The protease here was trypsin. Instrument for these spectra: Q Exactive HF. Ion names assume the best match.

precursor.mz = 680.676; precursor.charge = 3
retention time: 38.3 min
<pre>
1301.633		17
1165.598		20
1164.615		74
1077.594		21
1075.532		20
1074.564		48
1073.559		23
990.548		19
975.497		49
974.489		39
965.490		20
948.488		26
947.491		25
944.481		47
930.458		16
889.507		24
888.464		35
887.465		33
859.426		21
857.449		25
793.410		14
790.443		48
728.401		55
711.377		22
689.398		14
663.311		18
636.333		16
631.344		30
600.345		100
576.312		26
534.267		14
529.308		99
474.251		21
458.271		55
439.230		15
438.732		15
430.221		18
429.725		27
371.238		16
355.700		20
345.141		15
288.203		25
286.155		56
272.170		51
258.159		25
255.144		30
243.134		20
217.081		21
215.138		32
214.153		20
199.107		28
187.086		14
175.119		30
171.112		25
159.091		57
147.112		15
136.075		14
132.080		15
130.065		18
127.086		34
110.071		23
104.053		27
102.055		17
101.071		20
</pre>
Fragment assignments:
ion	m/z
y1 +R	175.119
y2 +P	272.170
y3 +V	371.238
y4 +S	458.271
y5 +A	529.308
y6 +A	600.345
y7 +Q	728.401
y8 +E	857.449
y9 +S	944.481
b7	793.410
b9 +TA	965.490
y2-NH3	255.144
y7-NH3	711.377
y7-H2O²⁺	355.700
b5-NH3	534.267
b6-NH3	663.311
b8-H2O²⁺	438.732
b9-H2O	947.491
b9-H2O²⁺	474.251
a1	101.071
a2	214.153
int IT	215.138
int SE	217.081
int EL	243.134
int SEQ	345.141
immonium E	102.055
immonium M	104.053
immonium H	110.071
b8-H2O²⁺+i	439.230
b9-H2O+i	948.488
Ranked matches:
#1 QITAHELTAMSEQAASVPR (99%)
Modified residues: none | Calculated monoisotopic mass: 2039.0106 Da | Matched intensity: 49% | Bonds covered: 11 of 18 | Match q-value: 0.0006 | Order not shown by the fragments: Q1-L7, T8-A9